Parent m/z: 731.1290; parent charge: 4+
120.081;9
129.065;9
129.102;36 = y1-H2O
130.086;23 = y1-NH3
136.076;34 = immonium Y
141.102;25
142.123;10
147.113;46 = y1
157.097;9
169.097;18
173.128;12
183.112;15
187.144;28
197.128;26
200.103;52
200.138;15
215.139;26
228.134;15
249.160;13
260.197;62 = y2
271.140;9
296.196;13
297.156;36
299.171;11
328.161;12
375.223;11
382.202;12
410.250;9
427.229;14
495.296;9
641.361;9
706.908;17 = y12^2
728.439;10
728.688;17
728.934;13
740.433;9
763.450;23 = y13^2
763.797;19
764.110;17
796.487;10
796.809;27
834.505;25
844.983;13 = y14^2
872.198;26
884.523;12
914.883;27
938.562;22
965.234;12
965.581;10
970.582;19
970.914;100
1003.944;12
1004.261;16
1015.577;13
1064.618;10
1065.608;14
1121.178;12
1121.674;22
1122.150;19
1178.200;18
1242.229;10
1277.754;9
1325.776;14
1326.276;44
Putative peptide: N[Deamidated]ETHATYSNTLYLADEIIIRDLNIK (confidence 30%); else NETHATYSN[Deamidated]TLYLADEIIIRDLNIK (confidence 20%)

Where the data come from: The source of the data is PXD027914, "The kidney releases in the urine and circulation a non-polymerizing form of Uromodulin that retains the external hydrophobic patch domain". Organism: Homo sapiens. Experimental condition: material: urine; method: Orbitrap Exploris 480, FAIMS 3 compensation voltages, 180 min gradient. Peptides were generated by digestion with trypsin. Spectra were acquired by HCD fragmentation.